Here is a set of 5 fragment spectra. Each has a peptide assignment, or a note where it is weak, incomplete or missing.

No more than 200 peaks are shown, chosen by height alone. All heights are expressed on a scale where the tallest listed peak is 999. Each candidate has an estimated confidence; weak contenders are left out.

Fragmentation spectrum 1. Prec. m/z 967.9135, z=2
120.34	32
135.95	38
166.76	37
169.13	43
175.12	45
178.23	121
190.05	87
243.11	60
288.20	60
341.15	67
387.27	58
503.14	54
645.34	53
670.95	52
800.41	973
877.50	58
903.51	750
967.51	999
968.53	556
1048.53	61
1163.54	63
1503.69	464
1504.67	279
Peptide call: unknown
Precursor neutral mass: 1933.812 Da

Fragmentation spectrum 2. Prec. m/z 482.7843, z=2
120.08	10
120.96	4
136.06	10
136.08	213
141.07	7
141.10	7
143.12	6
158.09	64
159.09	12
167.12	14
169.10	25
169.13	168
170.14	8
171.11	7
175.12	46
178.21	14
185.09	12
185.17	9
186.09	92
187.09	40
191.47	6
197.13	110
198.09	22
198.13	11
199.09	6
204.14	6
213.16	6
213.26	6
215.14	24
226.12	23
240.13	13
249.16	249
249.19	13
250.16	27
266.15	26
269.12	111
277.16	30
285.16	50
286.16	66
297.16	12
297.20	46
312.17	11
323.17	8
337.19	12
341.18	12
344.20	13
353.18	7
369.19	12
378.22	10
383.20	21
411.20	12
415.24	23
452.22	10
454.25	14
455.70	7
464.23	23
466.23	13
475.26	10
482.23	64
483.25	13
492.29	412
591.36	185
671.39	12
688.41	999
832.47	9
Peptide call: YLPVFAVR
Match probability: 0.70
Could also be: none found
Precursor neutral mass: 963.554 Da
Fragment ions: 120.08 (Imm-F), 136.08 (Imm-Y), 143.12 (int AV-CO), 158.09 (y1-NH3), 159.09 (y1-NH3 iso1), 169.13 (int PV-CO), 170.14 (int PV-CO iso1), 171.11 (int AV), 175.12 (y1), 197.13 (int PV), 198.13 (int PV iso1), 249.16 (a2), 250.16 (a2 iso1), 277.16 (b2), 344.20 (int PVF), 415.24 (int PVFA), 475.26 (y4-NH3), 492.29 (y4), 591.36 (y5), 671.39 (y6-NH3), 688.41 (y6)

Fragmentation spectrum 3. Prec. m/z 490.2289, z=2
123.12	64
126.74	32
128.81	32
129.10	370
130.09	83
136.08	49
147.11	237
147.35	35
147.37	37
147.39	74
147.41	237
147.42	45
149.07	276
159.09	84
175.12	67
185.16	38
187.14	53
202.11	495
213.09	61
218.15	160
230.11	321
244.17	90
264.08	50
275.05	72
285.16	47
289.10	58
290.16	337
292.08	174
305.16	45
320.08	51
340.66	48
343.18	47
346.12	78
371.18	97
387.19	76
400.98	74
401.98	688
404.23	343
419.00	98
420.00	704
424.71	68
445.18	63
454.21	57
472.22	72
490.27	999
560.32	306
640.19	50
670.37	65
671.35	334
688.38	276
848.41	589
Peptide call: MC[Carbamidomethyl]QGVWAK
Match probability: 0.95
Could also be: none found
Backbone bonds with an ion: 6 of 7 | Precursor neutral mass: 978.443 Da
Fragment ions: 129.10 (y1-H2O), 130.09 (y1-NH3), 147.11 (y1), 159.09 (Imm-W), 218.15 (y2), 264.08 (a2), 285.16 (int QGV), 292.08 (b2), 346.12 (int C[Carbamidomethyl]QG), 404.23 (y3), 424.71 (y7^2), 560.32 (y5), 671.35 (y6-NH3), 688.38 (y6), 848.41 (y7)

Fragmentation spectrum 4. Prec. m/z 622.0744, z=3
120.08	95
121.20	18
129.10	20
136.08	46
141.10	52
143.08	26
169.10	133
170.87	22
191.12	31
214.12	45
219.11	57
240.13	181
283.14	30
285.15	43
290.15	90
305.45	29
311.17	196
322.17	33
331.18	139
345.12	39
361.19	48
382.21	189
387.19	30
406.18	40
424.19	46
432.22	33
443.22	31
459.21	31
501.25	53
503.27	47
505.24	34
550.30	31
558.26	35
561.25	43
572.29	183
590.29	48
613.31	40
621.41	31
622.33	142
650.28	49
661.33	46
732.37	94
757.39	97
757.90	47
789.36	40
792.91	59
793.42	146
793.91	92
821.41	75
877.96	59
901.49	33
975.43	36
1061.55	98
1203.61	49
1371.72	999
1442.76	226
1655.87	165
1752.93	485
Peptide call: no confident match
Precursor neutral mass: 1863.201 Da

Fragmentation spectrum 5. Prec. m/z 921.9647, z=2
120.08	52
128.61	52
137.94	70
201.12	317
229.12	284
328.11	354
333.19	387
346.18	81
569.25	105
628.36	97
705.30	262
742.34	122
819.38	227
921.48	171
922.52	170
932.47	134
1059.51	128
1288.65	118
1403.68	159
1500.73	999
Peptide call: unidentified
Precursor neutral mass: 1841.915 Da

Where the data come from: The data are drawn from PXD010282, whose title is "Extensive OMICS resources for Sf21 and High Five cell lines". Organisms in this study: Spodoptera frugiperda and Trichoplusia ni. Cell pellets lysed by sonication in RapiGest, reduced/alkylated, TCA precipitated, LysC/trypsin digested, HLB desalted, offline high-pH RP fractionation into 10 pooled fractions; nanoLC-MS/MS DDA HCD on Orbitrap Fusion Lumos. Enzymatic digestion was performed using trypsin. The peak lists were processed by MaxQuant, which moves fragments of known charge to their 1+ m/z.